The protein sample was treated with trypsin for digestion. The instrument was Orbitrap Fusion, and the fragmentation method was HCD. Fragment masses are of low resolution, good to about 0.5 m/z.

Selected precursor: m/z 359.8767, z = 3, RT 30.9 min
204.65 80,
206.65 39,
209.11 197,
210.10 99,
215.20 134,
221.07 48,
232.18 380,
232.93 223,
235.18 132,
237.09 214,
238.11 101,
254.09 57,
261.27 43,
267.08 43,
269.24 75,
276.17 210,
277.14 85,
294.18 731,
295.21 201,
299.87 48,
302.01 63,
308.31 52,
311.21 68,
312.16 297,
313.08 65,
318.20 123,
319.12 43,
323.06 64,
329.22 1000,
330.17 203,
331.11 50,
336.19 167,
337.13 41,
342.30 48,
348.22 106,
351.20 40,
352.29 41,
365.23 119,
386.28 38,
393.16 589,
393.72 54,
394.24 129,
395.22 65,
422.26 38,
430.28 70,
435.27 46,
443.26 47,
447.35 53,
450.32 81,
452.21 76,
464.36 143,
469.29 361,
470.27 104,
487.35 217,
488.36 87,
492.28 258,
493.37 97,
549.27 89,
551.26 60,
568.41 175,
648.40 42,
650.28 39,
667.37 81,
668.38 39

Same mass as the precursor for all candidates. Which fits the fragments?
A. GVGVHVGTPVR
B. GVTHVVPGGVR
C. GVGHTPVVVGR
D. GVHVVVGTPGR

Choose D, GVHVVVGTPGR. Count of matched b and y ions: 5 for A, 4 for B, 8 for C and 10 for D.

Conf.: 0.99
Peak annotations:
232.18 → y2
329.22 → y3
430.28 → y4
487.35 → y5
294.18 → b3
492.28 → b5
648.40 → b7
311.21 → y3-H2O
312.16 → y3-NH3
276.17 → b3-H2O
365.23 → a4
393.16 → b4 or y8++
488.36 → y5 M+1
493.37 → b5 M+1